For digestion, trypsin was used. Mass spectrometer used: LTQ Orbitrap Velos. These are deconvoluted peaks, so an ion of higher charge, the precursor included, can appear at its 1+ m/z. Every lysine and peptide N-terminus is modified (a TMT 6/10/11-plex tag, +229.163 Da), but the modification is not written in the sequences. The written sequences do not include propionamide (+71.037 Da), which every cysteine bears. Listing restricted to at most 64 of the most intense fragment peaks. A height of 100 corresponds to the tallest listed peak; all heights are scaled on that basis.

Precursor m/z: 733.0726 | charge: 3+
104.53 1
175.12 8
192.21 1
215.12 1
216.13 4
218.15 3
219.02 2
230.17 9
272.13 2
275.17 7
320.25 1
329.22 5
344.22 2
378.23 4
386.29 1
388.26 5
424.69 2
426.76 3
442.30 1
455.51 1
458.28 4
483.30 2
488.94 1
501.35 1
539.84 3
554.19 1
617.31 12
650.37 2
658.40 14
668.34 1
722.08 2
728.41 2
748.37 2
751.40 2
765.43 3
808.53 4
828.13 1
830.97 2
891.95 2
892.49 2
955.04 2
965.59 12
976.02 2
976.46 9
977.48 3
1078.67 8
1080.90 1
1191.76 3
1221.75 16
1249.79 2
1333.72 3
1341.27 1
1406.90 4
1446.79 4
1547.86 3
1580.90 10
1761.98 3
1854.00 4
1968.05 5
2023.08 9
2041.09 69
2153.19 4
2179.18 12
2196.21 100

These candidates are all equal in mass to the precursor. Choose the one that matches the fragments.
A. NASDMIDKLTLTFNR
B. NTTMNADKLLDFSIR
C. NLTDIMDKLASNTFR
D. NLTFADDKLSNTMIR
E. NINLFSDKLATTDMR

Candidate A. b and y ions with a match: 16 for A, 4 for B, 5 for C, 4 for D and 4 for E.

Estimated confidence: 0.99
Peaks accounted for: y1 = 175.12, whole tag = 230.17, y2-17 = 272.13, b1 = 344.22, b4 = 617.31, y5 = 650.37, y6 = 751.40, b10-18^2 = 765.43, b11^2 = 830.97, b13^2 = 955.04, b7 = 976.46, y8 = 1221.75, b8 = 1333.72, b9 = 1446.79, b10 = 1547.86, y11 = 1580.90, b12 = 1761.98, y14 = 1854.00, b14 = 2023.08